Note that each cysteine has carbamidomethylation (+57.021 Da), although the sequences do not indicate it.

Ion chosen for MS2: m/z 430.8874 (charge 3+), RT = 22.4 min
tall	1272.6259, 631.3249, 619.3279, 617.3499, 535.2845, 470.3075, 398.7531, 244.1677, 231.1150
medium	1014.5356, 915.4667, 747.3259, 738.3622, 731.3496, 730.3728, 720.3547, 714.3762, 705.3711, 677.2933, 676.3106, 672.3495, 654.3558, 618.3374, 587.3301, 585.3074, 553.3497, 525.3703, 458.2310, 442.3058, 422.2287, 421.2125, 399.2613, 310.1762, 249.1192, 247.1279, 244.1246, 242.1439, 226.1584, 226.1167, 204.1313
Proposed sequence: EFVDKHPQYK, probability 0.99
Mods: none
Formula: C60H87N15O17
Theoretical neutral mass: 1289.6404 Da
Intensity explained: 22%
Bonds covered: 5 of 9
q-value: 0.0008
Neutral mass: 1289.640 Da
Order taken from the database: E1-F2, D4-K5, P7-Q8, Y9-K10
Annotated peaks:
ion	m/z
y2	310.18
y4	535.28
y5	672.35
y7	915.47
y7^2	458.23
y8	1014.54
y3-NH3	421.21
b6-H2O	738.36
a2	249.12

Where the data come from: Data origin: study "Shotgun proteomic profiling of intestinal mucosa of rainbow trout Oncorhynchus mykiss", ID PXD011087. The sample comes from Oncorhynchus mykiss. Posterior intestinal mucosa scraped, pooled from 3 fish, lysed in urea/thiourea/CHAPS buffer, FASP digestion with trypsin/Lys-C, iRT peptides spiked; microflow C18 LC on TripleTOF 5600+, information-dependent acquisition (Top-40) for library, SWATH for quantification. Sample details: material: posterior intestinal mucosa; treatment: Yersinia ruckeri biotype 2 (A7959-11) bath exposure; time: 3 days post exposure; extract: FASP tryptic digest. Protease for the digest: trypsin. Mass spectrometer used: TripleTOF 5600.